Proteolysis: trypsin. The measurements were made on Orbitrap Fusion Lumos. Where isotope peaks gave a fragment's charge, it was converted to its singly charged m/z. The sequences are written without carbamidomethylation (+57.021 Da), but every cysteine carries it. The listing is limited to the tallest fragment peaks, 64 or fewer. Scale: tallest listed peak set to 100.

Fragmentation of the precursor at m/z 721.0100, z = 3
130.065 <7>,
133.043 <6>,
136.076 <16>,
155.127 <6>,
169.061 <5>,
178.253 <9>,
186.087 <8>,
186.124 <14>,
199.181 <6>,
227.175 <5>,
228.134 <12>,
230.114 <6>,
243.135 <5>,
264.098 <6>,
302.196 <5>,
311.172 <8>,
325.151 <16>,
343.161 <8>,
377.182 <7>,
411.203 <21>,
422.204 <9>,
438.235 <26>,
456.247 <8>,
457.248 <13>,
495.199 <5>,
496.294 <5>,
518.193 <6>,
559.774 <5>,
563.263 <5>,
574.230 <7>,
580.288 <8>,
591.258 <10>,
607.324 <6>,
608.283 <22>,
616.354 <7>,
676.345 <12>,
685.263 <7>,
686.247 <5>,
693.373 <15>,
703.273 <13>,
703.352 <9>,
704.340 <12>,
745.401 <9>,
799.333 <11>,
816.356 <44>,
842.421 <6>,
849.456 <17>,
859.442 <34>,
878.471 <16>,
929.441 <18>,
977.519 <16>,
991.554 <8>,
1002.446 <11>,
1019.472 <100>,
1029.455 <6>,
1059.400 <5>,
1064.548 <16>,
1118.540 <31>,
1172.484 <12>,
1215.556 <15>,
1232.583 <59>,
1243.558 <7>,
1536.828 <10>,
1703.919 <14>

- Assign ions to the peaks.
  155.127 -> y(1), 302.196 -> y(2), 616.354 -> y(5), 745.401 -> y(6), 859.442 -> y(7), 1019.472 -> y(8), 1118.540 -> y(9), 559.774 -> y(9)^2, 1232.583 -> y(10), 186.087 -> b(2), 574.230 -> b(5), 703.273 -> b(6), 816.356 -> b(7), 929.441 -> b(8), 842.421 -> y(7)-NH3, 1002.446 -> y(8)-NH3, 1215.556 -> y(10)-NH3, 608.283 -> y(10)-NH3^2, 169.061 -> b(2)-NH3, 685.263 -> b(6)-H2O, 686.247 -> b(6)-NH3, 799.333 -> b(7)-NH3, 199.181 -> int. LI-CO, 227.175 -> int. LI, 228.134 -> int. IN, 243.135 -> int. LE, 518.193 -> int. CDLE, 133.043 -> immonium C(cam)

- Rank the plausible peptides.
  GQCDLELINVCNENSLFK(+8)
Confidence: 99%
Could also be: n/a

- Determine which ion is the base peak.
  The signal at m/z 1019.472 is annotated y(8): the last 8 residues (CNENSLFK), charge 1+.

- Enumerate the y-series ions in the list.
  y1, y2, y5, y6, y7, y8, y9 and y10.